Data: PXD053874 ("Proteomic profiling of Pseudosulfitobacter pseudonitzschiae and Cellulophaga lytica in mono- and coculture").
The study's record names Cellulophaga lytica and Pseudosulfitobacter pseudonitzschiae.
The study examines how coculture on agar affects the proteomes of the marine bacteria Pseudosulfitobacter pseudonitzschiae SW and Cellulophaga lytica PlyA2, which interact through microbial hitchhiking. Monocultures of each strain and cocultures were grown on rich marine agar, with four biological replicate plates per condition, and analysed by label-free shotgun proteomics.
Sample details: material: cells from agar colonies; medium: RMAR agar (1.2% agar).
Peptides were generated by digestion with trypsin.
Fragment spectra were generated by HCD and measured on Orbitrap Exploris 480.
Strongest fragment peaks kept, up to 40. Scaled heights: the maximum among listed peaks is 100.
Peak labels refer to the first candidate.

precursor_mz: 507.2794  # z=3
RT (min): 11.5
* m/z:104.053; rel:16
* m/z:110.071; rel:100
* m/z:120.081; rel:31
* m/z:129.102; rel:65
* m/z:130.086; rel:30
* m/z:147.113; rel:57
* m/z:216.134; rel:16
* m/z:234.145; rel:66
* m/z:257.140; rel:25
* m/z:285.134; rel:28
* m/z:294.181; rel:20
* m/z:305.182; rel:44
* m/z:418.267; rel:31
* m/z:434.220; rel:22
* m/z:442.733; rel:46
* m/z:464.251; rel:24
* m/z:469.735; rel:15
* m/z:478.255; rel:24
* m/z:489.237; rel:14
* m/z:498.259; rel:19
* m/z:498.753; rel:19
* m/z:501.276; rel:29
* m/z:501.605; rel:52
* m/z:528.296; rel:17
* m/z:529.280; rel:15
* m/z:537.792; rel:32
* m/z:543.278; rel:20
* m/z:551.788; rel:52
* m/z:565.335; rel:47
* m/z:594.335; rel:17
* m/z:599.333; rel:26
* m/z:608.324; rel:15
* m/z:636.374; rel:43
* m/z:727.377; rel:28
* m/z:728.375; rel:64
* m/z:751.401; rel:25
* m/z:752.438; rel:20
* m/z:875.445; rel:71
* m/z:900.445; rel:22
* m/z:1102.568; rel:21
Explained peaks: 120.081: imm F, 129.102: y1-H2O, 130.086: y1-NH3, 147.113: y1, 216.134: y2-H2O, 234.145: y2, 305.182: y3, 418.267: y4, 434.220: b7-NH3++, 442.733: b7++, 469.735: b8-NH3++, 478.255: b8++, 501.276: precursor-H2O+++, 501.605: precursor-NH3+++, 543.278: b9-NH3++, 551.788: b9++, 565.335: y5, 608.324: b10++, 636.374: y6, 751.401: y7, 1102.568: b9
Best hit: LRKEQNDAFIASK
Conf.: high, 99%
Chemical formula: C66H110N20O21
Calculated monoisotopic mass: 1518.8154 Da
Explained intensity: 57%
Cleavages seen: 7 of 12
Species: Cellulophaga lytica
Order not shown by the fragments: L1-N6